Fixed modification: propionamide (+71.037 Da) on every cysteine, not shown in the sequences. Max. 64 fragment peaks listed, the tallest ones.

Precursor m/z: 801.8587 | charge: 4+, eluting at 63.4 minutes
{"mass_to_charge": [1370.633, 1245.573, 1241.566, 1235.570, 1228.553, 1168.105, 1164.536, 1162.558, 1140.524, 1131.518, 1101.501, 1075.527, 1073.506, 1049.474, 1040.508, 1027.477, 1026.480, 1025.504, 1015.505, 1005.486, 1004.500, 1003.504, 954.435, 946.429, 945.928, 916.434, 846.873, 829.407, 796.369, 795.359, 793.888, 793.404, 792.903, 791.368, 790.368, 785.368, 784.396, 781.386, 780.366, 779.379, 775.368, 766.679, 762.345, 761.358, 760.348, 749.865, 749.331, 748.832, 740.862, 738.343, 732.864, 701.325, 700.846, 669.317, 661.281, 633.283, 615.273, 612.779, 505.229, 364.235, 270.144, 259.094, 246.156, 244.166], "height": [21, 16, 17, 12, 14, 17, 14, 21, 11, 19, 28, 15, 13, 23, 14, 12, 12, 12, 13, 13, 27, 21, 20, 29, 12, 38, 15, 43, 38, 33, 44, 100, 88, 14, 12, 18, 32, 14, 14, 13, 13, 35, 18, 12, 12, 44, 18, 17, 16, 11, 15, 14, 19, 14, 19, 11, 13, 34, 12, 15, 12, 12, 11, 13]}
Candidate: EGETQGVAFEHESPADFQNSQSPVQDQDK
Estimated confidence: very likely
Also possible: none
Theoretical neutral mass: 3203.3916 Da
Mass error: +4.4 ppm
Matched intensity: 15%
Cleavages seen: 7 of 28
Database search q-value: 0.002
Protein: RNA-binding protein 6 (RBM6, P78332)
Residues: 341-369
Peak annotations:
- 829.41: y7
- 916.43: y8
- 1131.52: y10
- 1245.57: y11
- 1228.55: y11-NH3
- 615.27: y5-H2O
- 1027.48: y9-NH3
- 505.23: y4
- 945.93: y17++
- 1026.48: y9-H2O
- 633.28: y5

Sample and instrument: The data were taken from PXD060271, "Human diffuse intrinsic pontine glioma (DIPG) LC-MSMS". Material from Homo sapiens was analysed. The proteins underwent trypsin digestion. These are HCD spectra acquired on Q Exactive HF.